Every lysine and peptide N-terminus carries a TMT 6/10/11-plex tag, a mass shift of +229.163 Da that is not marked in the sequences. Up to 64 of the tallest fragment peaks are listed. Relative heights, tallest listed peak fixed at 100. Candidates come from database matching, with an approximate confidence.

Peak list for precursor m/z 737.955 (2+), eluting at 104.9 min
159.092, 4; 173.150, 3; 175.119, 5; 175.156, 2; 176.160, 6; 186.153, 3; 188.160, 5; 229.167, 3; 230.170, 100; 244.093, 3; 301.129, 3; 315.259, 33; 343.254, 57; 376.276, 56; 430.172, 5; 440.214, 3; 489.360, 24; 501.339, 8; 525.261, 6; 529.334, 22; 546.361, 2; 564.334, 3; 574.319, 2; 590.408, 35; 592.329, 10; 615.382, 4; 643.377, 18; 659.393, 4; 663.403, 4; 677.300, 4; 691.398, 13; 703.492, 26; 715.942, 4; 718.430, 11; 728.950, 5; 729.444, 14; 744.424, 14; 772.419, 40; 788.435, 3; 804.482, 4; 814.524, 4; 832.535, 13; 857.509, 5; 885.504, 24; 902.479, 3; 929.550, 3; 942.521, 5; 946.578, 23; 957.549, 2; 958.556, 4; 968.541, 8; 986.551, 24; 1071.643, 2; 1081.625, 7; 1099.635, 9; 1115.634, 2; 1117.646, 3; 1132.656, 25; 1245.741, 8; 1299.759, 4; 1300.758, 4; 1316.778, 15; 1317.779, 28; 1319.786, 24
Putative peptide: LWNELTIK
ID confidence: 99%
Protein: 26S proteasome non-ATPase regulatory subunit 13 (Rpn9, Q7KMP8)
Taxon: Drosophila melanogaster
Precursor neutral mass: 1473.895 Da
Residues the ladder does not order: none
Peak identities: Imm-W = 159.09, whole tag = 230.17, internal NE = 244.09, internal WN = 301.13, a1 = 315.26, b1 = 343.25, y1 = 376.28, internal WNE = 430.17, y2 = 489.36, a2 = 501.34, b2 = 529.33, y3 = 590.41, a3 = 615.38, b3 = 643.38, y4 = 703.49, precursor-H2O(2+) = 728.95, precursor-NH3(2+) = 729.44, a4 = 744.42, b4 = 772.42, y5-H2O = 814.52, y5 = 832.54, a5 = 857.51, b5 = 885.50, y6-NH3 = 929.55, y6 = 946.58, a6 = 958.56, b6-H2O = 968.54, b6 = 986.55, a7 = 1071.64, b7-H2O = 1081.63, b7 = 1099.64, y7-NH3 = 1115.63, y7 = 1132.66

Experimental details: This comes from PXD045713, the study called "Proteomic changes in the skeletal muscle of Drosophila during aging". Sample species: Drosophila melanogaster. The sample: run type: fraction series; strain: w1118; material: thorax (skeletal muscle), male; mixed conditions: age 1 week and 8 weeks; fraction: 9. The digestion used trypsin. MS/MS on Orbitrap Fusion, fragmentation by HCD.